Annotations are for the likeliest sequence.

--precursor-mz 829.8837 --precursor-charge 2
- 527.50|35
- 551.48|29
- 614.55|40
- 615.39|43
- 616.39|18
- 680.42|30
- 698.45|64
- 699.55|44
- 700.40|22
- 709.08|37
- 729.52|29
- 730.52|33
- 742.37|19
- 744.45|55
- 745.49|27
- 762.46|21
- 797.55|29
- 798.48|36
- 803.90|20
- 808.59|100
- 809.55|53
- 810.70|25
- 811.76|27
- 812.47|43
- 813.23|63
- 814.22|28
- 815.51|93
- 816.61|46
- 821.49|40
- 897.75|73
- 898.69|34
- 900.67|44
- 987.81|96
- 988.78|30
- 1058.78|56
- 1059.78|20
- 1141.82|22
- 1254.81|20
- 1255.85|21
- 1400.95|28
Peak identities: 729.52 is y6 | 897.75 is y8 | 1141.82 is y10 | 709.08 is y12++ | 762.46 is b6 | 1254.81 is b11 | 615.39 is b5-H2O or y5-NH3 | 898.69 is y8 M+1
Shortlist:
1. ELQM[Oxidation]DEAPPQVEEK - strong, 90%
Molecular formula: C69H111N17O28S
Error: +1.4 ppm
Explained intensity: 17%
Backbone bonds with an ion: 5 of 13
Protein: Uncharacterized protein (SELMODRAFT_443333, D8S0I6)
Observed mass: 1657.753 Da

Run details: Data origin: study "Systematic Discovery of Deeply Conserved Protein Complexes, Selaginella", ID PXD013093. The sample was taken from Selaginella moellendorffii. Co-fractionation mass spectrometry of a native protein extract from the spike moss Selaginella moellendorffii to discover conserved protein complexes. One extract from green tissue was separated by size exclusion chromatography and by a triple-column ion exchange series, and each fraction was analysed by LC-MS/MS. Protein cleavage by trypsin. Spectra from Orbitrap Fusion Lumos. The fragment scans are low resolution (about ±0.5 m/z).